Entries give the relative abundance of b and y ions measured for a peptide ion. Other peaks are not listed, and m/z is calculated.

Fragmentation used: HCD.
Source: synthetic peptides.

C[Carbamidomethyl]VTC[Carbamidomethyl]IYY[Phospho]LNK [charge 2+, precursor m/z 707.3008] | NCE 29
147.113[10.0] (y1)
260.106[34.0] (b2)
261.156[10.0] (y2)
361.154[21.0] (b3)
374.240[10.0] (y3)
521.185[4.0] (b4)
577.751[3.0] (y8^2)
617.269[16.0] (y4)
780.333[47.0] (y5)
893.417[24.0] (y6)
1053.448[29.0] (y7)
1154.495[100.0] (y8)

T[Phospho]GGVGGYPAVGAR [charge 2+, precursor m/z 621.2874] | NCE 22
175.119[2.0] (y1)
239.043[6.0] (b2)
246.156[1.0] (y2)
296.064[15.0] (b3)
303.178[11.0] (y3)
395.133[15.0] (b4)
402.246[3.0] (y4)
452.154[6.0] (b5)
473.283[2.0] (y5)
473.759[9.0] (y10^2)
502.270[4.0] (y11^2)
509.176[2.0] (b6)
530.780[2.0] (y12^2)
570.336[52.0] (y6)
672.239[5.0] (b7)
733.399[20.0] (y7)
790.421[35.0] (y8)
847.442[100.0] (y9)
939.397[3.0] (b10)
946.510[16.0] (y10)
1060.553[2.0] (y12)

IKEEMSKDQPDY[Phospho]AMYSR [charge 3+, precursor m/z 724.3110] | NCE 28
175.119[10.0] (y1)
242.186[20.0] (b2)
371.229[10.0] (b3)
425.214[5.0] (y3)
541.704[55.0] (y8^2)
556.255[12.0] (y4)
605.734[4.0] (y9^2)
627.292[11.0] (y5)
651.306[4.0] (b11^2)
727.294[11.0] (y11^2)
770.811[22.0] (y12^2)
836.331[35.0] (y13^2)
870.322[12.0] (y6)
900.852[22.0] (y14^2)
965.373[100.0] (y15^2)
985.349[5.0] (y7)
1029.421[5.0] (y16^2)
1082.401[45.0] (y8)
1089.525[15.0] (b9)
1210.460[3.0] (y9)
1325.487[6.0] (y10)

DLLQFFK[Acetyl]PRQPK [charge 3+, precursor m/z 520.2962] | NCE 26
229.118[30.0] (b2)
244.166[3.0] (y2)
313.193[1.0] (y5^2)
342.202[5.0] (b3)
398.245[4.0] (y6^2)
470.261[1.0] (b4)
471.780[16.0] (y7^2)
545.314[65.0] (y8^2)
609.343[76.0] (y9^2)
625.378[12.0] (y5)
665.885[100.0] (y10^2)
795.484[3.0] (y6)
942.552[5.0] (y7)
1089.620[5.0] (y8)

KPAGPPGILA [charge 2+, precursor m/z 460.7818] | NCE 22
203.139[40.0] (y2)
226.155[2.0] (b2)
297.192[2.0] (b3)
354.214[1.0] (b4)
359.716[15.0] (b8^2)
416.258[48.0] (b9^2)
605.341[8.0] (b7)
624.372[1.0] (y7)
718.425[100.0] (b8)
831.509[9.0] (b9)